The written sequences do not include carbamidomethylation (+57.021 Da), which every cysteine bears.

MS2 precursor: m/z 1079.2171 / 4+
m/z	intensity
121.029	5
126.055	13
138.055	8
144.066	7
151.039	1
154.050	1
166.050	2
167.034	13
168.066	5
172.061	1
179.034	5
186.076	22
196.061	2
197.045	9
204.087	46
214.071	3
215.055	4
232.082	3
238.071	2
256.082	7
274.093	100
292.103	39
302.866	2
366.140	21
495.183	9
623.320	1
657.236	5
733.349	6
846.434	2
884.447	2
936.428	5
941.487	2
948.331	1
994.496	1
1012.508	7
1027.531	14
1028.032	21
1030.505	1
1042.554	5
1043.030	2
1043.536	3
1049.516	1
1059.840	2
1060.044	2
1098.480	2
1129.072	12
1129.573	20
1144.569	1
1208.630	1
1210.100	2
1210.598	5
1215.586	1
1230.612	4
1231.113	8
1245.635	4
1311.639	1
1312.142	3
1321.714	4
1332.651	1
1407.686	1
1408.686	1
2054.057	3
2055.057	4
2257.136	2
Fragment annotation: none
Rank 1: no reliable match

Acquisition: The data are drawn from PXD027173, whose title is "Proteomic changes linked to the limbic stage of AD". The sample was sourced from Homo sapiens. Experimental condition: material: brain tissue, entorhinal cortex; clinical group: Alzheimer's disease (Braak stage III-IV); extract: Fe(III)-IMAC phosphopeptide enrichment. Enzyme: trypsin. Acquired on Q Exactive HF with HCD.